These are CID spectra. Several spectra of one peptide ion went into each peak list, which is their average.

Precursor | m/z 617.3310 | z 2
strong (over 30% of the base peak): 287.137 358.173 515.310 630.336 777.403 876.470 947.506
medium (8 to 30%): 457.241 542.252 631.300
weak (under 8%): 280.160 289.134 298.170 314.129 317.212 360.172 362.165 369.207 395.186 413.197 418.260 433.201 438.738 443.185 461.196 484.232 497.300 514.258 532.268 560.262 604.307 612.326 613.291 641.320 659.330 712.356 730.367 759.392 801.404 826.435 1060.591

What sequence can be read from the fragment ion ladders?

The uncharged mass of the precursor at m/z 617.3310 (2+) is 1232.647 Da.

Starting from water plus a proton (19.018), the y series reads from the C-terminus:
y? 317.212: +298.194 = an open gap
y? 418.260: +101.048 = T
y? 515.310: +97.050 = P
y? 630.336: +115.026 = D
y? 777.403: +147.067 = F
y? 876.470: +99.067 = V
y? 947.506: +71.036 = A
y? 1060.591: +113.085 = L/I
Last y ion to MH+: 173.06 = M with the terminal +42.01

Stepping through the b ions from the N-terminus, beginning from a proton (1.007):
b? 287.137: +286.130 = an open gap
b? 358.173: +71.036 = A
b? 457.241: +99.068 = V
b? 604.307: +147.066 = F

Putting the steps together: [+42.0106]-MLAVFDPT<gap 298.194>. This is not a full sequence. Read L as L or I.

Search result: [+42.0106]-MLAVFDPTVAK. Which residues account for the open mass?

298.194 Da is VAK, whose residues add up to 298.200.
Peptide mass: 1232.647 Da (calculated).

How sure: 99%
Fragment annotation:
| m/z | ion |
|---|---|
| 280.160 | internal PTV-18 |
| 287.137 | b2 |
| 298.170 | internal PTV |
| 314.129 | internal DPT |
| 317.212 | y3 |
| 358.173 | b3 |
| 362.165 | internal VFD |
| 369.207 | internal PTVA |
| 413.197 | internal DPTV |
| 418.260 | y4 |
| 433.201 | internal AVFD |
| 438.738 | y8(2+) |
| 457.241 | b4 |
| 461.196 | internal FDPT |
| 497.300 | y5-18 |
| 515.310 | y5 |
| 604.307 | b5 |
| 612.326 | y6-18 |
| 630.336 | y6 |
| 759.392 | y7-18 |
| 777.403 | y7 |
| 876.470 | y8 |
| 947.506 | y9 |
| 1060.591 | y10 |